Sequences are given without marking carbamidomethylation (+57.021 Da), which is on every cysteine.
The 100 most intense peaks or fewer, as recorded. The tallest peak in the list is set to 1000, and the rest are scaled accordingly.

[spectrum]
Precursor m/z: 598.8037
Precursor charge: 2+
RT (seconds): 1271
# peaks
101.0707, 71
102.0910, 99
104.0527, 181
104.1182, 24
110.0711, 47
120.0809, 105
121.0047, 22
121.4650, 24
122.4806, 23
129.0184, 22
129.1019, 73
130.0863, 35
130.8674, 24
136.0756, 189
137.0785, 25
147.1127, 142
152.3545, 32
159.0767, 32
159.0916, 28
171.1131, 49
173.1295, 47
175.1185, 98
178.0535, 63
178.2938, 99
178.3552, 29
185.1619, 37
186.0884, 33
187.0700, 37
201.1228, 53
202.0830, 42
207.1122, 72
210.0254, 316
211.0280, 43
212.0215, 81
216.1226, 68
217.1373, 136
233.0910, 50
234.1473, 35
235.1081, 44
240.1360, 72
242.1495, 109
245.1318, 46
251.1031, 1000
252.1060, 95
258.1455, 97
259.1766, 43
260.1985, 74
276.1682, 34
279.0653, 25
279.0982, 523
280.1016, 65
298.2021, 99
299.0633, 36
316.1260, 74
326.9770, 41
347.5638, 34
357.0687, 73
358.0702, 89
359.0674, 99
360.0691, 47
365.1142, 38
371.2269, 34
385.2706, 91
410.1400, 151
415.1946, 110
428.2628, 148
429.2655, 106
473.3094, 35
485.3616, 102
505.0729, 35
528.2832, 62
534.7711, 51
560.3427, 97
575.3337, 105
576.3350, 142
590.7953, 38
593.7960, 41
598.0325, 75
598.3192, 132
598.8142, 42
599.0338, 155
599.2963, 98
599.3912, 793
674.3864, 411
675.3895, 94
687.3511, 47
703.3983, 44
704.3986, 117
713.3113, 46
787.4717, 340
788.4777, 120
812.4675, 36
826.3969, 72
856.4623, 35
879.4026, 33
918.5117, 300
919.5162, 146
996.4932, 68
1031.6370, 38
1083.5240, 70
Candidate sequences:
  DYMINSNVIK [high]
Modified residues: none
Calculated mass: 1195.5907 Da
Precursor mass error: +1.8 ppm
Matched intensity: 45%
Backbone bonds with an ion: 7 of 9
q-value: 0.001
Order not shown by the fragments: D1-Y2, N7-V8
Ion assignments:
imm. M	104.0527
y1-18	129.1019
y1-17	130.0863
imm. Y	136.0756
imm. Y M+1	137.0785
y1	147.1127
NS internal	202.0830
MI-28 internal	217.1373
MI internal	245.1318
a2	251.1031
a2 M+1	252.1060
y2	260.1985
b2	279.0982
b2 M+1	280.1016
NSN internal	316.1260
b3	410.1400
NSNV internal	415.1946
y4	473.3094
y5	560.3427
y6	674.3864
y6 M+1	675.3895
y7	787.4717
y7 M+1	788.4777
y8	918.5117
y8 M+1	919.5162

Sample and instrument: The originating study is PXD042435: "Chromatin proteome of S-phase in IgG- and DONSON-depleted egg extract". The sample analysed here came from Xenopus laevis. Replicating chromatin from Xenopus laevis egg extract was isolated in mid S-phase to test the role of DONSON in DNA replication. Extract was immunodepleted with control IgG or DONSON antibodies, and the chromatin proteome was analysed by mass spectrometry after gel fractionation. Conditions of this sample: material: egg extract replicating chromatin; fraction: band 10. Digestion was done with trypsin. The data come from Orbitrap Fusion Lumos.